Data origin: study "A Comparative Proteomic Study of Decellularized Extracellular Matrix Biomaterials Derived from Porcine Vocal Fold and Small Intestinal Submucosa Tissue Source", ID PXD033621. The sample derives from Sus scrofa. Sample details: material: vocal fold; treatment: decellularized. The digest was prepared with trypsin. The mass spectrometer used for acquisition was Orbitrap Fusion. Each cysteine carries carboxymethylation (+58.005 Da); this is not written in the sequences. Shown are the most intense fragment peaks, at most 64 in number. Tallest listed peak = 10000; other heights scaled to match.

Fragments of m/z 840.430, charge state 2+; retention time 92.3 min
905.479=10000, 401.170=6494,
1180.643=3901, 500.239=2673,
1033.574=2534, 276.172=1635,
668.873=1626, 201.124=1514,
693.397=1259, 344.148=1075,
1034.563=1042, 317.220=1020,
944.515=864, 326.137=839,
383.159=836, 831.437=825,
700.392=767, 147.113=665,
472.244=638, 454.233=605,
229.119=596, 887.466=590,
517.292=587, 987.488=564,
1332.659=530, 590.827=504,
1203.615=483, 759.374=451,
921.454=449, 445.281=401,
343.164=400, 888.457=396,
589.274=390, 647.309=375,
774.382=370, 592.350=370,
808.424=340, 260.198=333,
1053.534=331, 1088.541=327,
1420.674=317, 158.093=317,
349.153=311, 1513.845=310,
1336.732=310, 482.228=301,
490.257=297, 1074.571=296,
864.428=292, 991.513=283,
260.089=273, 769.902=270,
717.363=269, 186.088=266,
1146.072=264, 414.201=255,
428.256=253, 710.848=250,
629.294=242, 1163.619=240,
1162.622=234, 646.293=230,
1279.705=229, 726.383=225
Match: (+27.99)-LSDGVFKPDTFQGLK [80%]
Precursor neutral mass: 1678.845 Da
Fragment matches:
147.113 y1
260.198 y2
317.220 y3
445.281 y4
592.350 y5
693.397 y6
808.424 y7
905.479 y8
1033.574 y9
517.292 y9^2
1180.643 y10
590.827 y10^2
1279.705 y11
1336.732 y12
668.873 y12^2
726.383 y13^2
769.902 y14^2
229.119 b2
344.148 b3
401.170 b4
500.239 b5
647.309 b6
987.488 b9
1088.541 b10
1420.674 b13
710.848 b13^2
428.256 y4-17
887.466 y8-18
888.457 y8-17
1162.622 y10-18
1163.619 y10-17
326.137 b3-18
383.159 b4-18
482.228 b5-18
629.294 b6-18
201.124 a2
472.244 a5
831.437 parent-18^2
158.093 internal QG-28
186.088 internal QG
260.089 internal SDG
276.172 internal FK